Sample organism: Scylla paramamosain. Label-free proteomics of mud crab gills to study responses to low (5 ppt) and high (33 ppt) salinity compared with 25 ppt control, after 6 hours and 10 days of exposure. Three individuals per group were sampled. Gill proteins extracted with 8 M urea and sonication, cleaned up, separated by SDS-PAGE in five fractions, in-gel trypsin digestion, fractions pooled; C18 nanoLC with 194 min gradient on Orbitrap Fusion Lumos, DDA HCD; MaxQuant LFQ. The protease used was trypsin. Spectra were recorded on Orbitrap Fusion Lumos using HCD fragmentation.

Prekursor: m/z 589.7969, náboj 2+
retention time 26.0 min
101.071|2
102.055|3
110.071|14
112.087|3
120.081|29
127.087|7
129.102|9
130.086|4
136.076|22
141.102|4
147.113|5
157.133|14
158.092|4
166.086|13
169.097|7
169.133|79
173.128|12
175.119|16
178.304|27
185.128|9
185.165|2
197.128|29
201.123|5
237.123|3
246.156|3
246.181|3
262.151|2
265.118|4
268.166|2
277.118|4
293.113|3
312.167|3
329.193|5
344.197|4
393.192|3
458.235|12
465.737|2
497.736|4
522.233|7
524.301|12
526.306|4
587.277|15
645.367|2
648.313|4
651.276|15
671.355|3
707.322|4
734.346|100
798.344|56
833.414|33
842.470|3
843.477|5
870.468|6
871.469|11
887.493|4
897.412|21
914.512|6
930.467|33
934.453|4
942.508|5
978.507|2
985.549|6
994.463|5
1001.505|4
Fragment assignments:
imm(E): 102.055
imm(R-17): 112.087
imm(F): 120.081
a2: 157.133
y1-17: 158.092
y1: 175.119
b2: 185.128
y2: 246.156
APV internal: 268.166
y3-64: 329.193
PVF internal: 344.197
y3: 393.192
y4-64: 458.235
y8-64(2+): 465.737
y8(2+): 497.736
y4: 522.233
y5-64: 587.277
y5: 651.276
y6-64: 734.346
y6: 798.344
y7-64: 833.414
y7: 897.412
y8-64: 930.467
y8: 994.463
y9-64: 1001.505
Leading candidate: IAPVFEEM[+15.9949]AR
Posterior probability: 99%
Competing matches: n/a
Modified residues: oxidation on M8 | Chemical formula: C52H83N13O16S | Monoisotopic mass: 1177.5801 Da | Precursor mass error: -0.8 ppm | Order taken from the database: I1-A2